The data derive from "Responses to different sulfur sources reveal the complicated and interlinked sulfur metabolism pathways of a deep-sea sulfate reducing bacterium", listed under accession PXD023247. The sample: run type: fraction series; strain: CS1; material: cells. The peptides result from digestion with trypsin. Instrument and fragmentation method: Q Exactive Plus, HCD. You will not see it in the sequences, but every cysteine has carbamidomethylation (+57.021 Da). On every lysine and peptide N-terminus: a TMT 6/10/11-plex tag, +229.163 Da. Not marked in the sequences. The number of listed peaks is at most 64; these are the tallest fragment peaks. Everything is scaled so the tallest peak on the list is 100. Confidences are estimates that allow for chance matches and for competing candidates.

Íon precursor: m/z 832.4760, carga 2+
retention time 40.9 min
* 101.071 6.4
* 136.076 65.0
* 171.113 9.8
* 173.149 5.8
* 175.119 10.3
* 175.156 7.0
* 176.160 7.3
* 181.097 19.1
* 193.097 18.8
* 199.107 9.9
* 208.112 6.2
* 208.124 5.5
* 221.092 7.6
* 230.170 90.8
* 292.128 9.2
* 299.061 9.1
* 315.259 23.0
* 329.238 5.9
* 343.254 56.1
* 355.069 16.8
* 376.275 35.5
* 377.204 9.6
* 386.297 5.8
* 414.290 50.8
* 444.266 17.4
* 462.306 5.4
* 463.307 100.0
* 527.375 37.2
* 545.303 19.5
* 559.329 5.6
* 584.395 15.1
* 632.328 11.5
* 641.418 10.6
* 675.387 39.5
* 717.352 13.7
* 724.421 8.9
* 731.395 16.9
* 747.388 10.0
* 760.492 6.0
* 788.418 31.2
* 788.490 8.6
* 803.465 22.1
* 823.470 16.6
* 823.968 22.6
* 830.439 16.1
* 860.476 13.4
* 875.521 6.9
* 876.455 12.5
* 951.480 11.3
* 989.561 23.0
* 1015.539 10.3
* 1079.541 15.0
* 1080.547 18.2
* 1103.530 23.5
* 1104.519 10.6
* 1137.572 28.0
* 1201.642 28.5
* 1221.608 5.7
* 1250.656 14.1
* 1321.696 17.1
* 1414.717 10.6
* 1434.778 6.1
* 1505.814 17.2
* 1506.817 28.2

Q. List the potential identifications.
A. LALGGFSNPDSK (99%)

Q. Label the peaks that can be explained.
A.
y2 463.307
whole tag 230.170
b1 343.254
b2 414.290
y4 675.387
b3 527.375
y1 376.275
b10 1201.642
y9 1137.572
a1 315.259
b8 989.561
prec-NH3++ 823.968
y8 1080.547
y11 1321.696
prec-H2O++ 823.470
b4 584.395
y10 1250.656
y6 876.455
b5 641.418
int LG 171.113
int GFS 292.128
b6 788.490
b7 875.521
a6 760.492
a2 386.297
Apparently also in the isolation window: M(ox)PSAVGYQPTLGTDLGDLQER [z=3] - y1 175.119, y4 545.303, b4 632.328, y6 717.352, b5 731.395, b6 788.418, y7 830.439, b7 951.480, b8 1079.541, y10 1103.530, y13 1414.717